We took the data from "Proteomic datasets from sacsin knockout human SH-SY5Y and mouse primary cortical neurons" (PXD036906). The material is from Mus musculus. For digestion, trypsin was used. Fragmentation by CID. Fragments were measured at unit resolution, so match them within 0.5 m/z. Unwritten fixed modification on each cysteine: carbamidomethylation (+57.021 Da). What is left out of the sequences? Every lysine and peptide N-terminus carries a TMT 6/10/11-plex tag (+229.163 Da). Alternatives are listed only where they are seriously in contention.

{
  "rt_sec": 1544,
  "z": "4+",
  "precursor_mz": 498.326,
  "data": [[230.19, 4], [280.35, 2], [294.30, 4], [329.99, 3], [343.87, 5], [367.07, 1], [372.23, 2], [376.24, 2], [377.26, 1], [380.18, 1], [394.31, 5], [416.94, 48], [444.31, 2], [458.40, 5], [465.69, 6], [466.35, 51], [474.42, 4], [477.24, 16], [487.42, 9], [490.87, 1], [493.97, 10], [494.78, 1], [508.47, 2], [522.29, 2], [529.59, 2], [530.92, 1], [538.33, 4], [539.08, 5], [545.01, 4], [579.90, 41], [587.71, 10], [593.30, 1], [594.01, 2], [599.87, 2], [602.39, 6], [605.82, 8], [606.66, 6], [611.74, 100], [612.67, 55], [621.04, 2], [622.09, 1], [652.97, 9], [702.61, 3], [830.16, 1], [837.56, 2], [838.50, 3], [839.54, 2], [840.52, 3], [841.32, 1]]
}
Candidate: KVTQQDVKK (confidence 0.99)
Modified residues: only the fixed ones
Molecular formula: C78[13C]16H164N18[15N]4O23
Share of listed intensity explained: 35%
Bonds covered: 7 of 8
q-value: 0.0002
Protein match: Radixin (Rdx, P26043)
Interpreted peaks: b1^2+ at 294.30, b2^2+ at 343.87, y1 at 376.24, b3^2+ at 394.31, y3^2+ at 416.94, b4^2+ at 458.40, y4^2+ at 474.42, prec-H2O^4+ at 493.97, b5^2+ at 522.29, y5^2+ at 538.33, b6^2+ at 579.90, b1 at 587.71, y6^2+ at 602.39, y7^2+ at 652.97, y8^2+ at 702.61